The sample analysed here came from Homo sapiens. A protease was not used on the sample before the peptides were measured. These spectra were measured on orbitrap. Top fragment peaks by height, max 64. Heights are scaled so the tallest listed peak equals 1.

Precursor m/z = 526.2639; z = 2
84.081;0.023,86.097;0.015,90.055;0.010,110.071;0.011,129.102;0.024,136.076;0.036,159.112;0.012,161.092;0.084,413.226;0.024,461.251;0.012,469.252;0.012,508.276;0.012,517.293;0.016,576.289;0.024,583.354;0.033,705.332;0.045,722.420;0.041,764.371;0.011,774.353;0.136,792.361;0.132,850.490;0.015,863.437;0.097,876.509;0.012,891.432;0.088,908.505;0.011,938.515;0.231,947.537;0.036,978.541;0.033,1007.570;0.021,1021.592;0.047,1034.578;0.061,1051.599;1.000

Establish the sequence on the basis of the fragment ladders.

The neutral mass calculated from the precursor m/z 526.2639 and charge 2+ is 1050.513 Da.

b ladder (N-terminus first), start = proton (1.007):
b? 413.226: +412.219 = residues left unassigned
b? 576.289: +163.063 = Y
b? 705.332: +129.043 = E
b? 792.361: +87.029 = S
b? 891.432: +99.071 = V
Gap from the last b ion to MH+ - H2O: 142.08 = tentatively A + A

Result: <gap 412.219>YESV<gap 142.08>, incomplete where a mass is shown.

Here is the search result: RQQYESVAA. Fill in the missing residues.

412.219 Da is RQQ, whose residues add up to 412.218.
142.08 Da is AA, whose residues add up to 142.074.
The whole peptide comes to 1050.509 Da, against 1050.513 measured.

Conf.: 99%
Fragment ions:
* 90.06 = y1
* 136.08 = Y immonium
* 161.09 = y2
* 413.23 = b3
* 576.29 = b4
* 705.33 = b5
* 764.37 = a6
* 774.35 = b6-H2O
* 792.36 = b6
* 863.44 = a7
* 891.43 = b7